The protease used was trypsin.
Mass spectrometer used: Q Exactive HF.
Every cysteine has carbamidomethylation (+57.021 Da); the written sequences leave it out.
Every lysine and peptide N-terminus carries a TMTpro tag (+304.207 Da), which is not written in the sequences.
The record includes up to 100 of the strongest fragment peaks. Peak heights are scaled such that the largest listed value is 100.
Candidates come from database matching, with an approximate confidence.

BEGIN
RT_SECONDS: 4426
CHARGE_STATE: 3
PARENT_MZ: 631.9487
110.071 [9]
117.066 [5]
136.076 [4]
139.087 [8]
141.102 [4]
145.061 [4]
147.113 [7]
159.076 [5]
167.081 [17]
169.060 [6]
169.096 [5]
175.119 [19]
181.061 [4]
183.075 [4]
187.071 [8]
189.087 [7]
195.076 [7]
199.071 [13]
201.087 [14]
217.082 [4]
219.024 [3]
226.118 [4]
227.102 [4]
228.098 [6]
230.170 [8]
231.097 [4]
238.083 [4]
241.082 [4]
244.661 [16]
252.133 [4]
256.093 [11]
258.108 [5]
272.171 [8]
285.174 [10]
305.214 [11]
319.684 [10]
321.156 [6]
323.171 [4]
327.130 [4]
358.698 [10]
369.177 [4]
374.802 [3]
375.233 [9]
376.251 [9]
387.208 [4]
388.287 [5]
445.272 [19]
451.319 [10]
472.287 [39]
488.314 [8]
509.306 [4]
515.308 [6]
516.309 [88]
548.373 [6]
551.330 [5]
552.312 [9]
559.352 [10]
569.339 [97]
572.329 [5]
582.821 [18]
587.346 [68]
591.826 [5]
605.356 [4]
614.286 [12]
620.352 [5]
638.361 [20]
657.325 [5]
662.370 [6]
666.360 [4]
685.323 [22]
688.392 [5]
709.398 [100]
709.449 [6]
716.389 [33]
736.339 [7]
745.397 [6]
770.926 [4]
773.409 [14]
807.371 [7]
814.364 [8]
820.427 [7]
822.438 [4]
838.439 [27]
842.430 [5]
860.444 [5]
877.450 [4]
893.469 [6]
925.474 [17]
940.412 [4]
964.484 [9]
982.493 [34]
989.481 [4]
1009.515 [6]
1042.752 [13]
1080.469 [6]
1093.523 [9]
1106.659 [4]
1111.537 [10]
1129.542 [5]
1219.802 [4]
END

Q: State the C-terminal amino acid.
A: It is arginine (R).

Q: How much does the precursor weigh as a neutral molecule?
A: 1892.824 Da = 3 × (m/z − 1.00728).

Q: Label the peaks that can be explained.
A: {"int(GS-CO)": 117.066, "int(GS)": 145.061, "int(EG-CO)": 159.076, "int(EG-H2O)": 169.060, "y1+": 175.119, "int(AE-H2O)": 183.075, "int(EG)": 187.071, "int(SE-CO)": 189.087, "int(SE-H2O)": 199.071, "int(AE)": 201.087, "int(SE)": 217.082, "int(AEG)": 258.108, "y5++": 285.174, "tag ion": 305.214, "y6-H3PO4++": 319.684, "y3+": 375.233, "b1+": 376.251, "b2-H3PO4+": 445.272, "y4+": 472.287, "b3-H3PO4+": 516.309, "y5-H2O+": 551.330, "y5-NH3+": 552.312, "y5+": 569.339, "b4-H3PO4+": 587.346, "b3+": 614.286, "y6-H3PO4+": 638.361, "a4+": 657.325, "b4+": 685.323, "y7-H3PO4+": 709.398, "b5-H3PO4+": 716.389, "y6+": 736.339, "b6-H3PO4+": 773.409, "y7+": 807.371, "b5+": 814.364, "y8-H3PO4+": 838.439, "b7-H3PO4+": 860.444, "y9-H3PO4+": 925.474, "b7-H2O+": 940.412, "y10-H3PO4+": 982.493, "b8-H3PO4+": 989.481, "y10+": 1080.469, "y11-H3PO4+": 1111.537}

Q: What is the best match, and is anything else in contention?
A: {"AS[+79.9663]AAEGSEAS[+79.9663]PPSLR": "very high"}

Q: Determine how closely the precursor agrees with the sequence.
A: The error is 0.0 ppm, given a calculated m/z of 631.9487.

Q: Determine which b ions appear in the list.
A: b1, b3, b4 and b5.